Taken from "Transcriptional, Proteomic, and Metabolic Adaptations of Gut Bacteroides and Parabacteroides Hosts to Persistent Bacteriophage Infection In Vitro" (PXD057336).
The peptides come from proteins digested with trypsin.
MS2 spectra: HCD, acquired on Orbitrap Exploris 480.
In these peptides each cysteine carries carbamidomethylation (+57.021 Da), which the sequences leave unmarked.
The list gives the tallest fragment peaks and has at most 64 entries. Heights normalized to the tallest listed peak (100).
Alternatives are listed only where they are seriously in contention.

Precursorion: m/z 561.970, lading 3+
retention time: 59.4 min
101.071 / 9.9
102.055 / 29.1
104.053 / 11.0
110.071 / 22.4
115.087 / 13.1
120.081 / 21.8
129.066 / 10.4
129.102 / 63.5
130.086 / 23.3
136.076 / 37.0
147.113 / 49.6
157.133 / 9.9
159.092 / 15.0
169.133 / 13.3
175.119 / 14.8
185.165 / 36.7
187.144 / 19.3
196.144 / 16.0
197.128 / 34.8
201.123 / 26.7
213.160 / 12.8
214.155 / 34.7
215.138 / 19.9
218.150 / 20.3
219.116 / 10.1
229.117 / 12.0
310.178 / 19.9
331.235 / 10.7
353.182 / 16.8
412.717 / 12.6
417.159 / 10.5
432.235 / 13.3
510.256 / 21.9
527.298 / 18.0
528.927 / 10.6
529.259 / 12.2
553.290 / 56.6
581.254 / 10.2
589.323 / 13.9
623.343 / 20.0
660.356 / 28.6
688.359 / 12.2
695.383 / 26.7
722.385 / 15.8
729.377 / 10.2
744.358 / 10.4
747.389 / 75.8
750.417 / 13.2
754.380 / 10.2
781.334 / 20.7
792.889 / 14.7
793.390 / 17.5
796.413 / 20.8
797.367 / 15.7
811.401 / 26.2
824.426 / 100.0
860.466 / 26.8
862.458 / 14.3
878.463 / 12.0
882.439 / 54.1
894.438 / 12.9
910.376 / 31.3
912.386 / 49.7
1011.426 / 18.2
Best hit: AADRIPAEISAEEIAK, probability 99%
Modifications: none; Elemental formula: C72H122N20O26; Intensity explained: 38%; Bonds covered: 9 of 15; Observed mass: 1682.888 Da; Order not shown by the fragments: A1-I5, P6-A7
Peak identities: 102.055 = immonium E; 115.087 = a2; 129.102 = y1-H2O; 130.086 = y1-NH3; 147.113 = y1; 201.123 = y2-NH3; 218.150 = y2; 331.235 = y3; 412.717 = b8²⁺; 417.159 = internal SAEE; 527.298 = b5; 589.323 = y5; 660.356 = y6; 695.383 = b7; 729.377 = y7-H2O; 747.389 = y7; 824.426 = b8; 860.466 = y8